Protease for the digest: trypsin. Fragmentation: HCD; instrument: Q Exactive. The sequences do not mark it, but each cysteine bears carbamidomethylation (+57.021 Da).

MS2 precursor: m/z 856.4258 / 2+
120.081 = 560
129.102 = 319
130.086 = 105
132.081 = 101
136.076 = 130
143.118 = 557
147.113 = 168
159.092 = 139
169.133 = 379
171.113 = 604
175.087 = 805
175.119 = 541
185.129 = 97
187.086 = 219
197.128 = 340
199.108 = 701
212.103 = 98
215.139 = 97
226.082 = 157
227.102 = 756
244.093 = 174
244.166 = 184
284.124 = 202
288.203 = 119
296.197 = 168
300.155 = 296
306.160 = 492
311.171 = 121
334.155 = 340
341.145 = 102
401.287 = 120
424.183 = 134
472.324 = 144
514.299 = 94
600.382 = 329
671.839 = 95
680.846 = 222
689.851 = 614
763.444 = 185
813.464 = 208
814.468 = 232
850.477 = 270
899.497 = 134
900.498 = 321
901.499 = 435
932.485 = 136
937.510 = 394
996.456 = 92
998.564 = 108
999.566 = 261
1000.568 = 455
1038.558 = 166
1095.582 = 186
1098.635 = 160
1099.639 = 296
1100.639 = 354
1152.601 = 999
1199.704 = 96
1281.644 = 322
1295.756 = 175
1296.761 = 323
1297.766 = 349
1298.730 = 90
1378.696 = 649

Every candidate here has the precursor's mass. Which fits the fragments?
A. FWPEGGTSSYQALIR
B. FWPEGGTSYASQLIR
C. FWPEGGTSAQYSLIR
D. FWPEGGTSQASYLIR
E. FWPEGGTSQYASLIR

Chosen: A (FWPEGGTSSYQALIR). Matching b and y ions: 15 for A, 12 for B, 12 for C, 12 for D and 12 for E.

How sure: 99%
Peak identities:
m/z 120.081: Imm-F
m/z 136.076: Imm-Y
m/z 159.092: Imm-W
m/z 175.119: y1
m/z 226.082: int EGG-H2O
m/z 244.093: int EGG
m/z 284.124: int PEG
m/z 288.203: y2
m/z 306.160: a2
m/z 334.155: b2
m/z 341.145: int PEGG
m/z 401.287: y3
m/z 472.324: y4
m/z 600.382: y5
m/z 680.846: y13-H2O²⁺
m/z 689.851: y13²⁺
m/z 763.444: y6
m/z 850.477: y7
m/z 937.510: y8
m/z 1038.558: y9
m/z 1095.582: y10
m/z 1152.601: y11
m/z 1281.644: y12
m/z 1378.696: y13